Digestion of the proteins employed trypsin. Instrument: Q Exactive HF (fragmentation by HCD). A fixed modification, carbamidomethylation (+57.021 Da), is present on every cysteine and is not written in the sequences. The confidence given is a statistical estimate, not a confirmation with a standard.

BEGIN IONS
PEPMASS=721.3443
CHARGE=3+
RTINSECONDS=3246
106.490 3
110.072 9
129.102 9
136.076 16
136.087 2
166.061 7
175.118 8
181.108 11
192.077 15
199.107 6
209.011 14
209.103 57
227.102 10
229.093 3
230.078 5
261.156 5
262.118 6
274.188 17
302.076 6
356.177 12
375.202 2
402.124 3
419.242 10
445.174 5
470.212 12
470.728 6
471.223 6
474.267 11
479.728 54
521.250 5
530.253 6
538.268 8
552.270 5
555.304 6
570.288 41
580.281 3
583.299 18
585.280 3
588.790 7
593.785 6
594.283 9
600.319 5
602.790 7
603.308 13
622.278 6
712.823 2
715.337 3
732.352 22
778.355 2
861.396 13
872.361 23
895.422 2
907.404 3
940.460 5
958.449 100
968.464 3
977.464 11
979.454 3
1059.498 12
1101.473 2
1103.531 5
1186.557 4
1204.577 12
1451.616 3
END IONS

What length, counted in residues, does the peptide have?
The peptide has 18 residues.

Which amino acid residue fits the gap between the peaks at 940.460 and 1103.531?
Subtraction gives 163.071, which matches the residue mass of tyrosine (Y) (163.063).

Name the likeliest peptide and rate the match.
AHFNIKNDYTPEEEAEVR
Est. probability: 0.99
Alternative assignments: nothing close

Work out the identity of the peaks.
| m/z | ion |
|---|---|
| 110.072 | imm(H) |
| 136.076 | imm(Y) |
| 175.118 | y_1 |
| 181.108 | a_2 |
| 199.107 | internal-TP |
| 209.103 | b_2 |
| 227.102 | internal-PE |
| 230.078 | internal-ND |
| 262.118 | internal-FN |
| 274.188 | y_2 |
| 375.202 | internal-FNI |
| 470.212 | b_4 |
| 474.267 | y_4 |
| 479.728 | y_8++ |
| 521.250 | y_9-H2O++ |
| 530.253 | y_9++ |
| 552.270 | b_9++ |
| 555.304 | a_5 |
| 583.299 | b_5 |
| 593.785 | b_10-H2O++ |
| 594.283 | b_10-NH3++ |
| 602.790 | b_10++ |
| 603.308 | y_5 |
| 715.337 | parent-H2O+++ |
| 732.352 | y_6 |
| 861.396 | y_7 |
| 895.422 | y_15-NH3++ |
| 940.460 | b_8 |
| 958.449 | y_8 |
| 968.464 | y_16-H2O++ |
| 977.464 | y_16++ |
| 1059.498 | y_9 |
| 1103.531 | b_9 |
| 1186.557 | b_10-H2O |
| 1204.577 | b_10 |
| 1451.616 | y_12 |

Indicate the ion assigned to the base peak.
m/z: 958.449 | Ion: y_8 | Description: the last 8 residues (PEEEAEVR), charge 1+

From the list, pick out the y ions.
y1, y2, y4, y5, y6, y7, y8, y9, y12 and y16.

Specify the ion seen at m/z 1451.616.
At m/z 1451.616 the ion is y_12, which denotes the last 12 residues (NDYTPEEEAEVR), charge 1+.

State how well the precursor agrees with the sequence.
Calculation gives m/z 721.3431, hence an error of +1.6 ppm.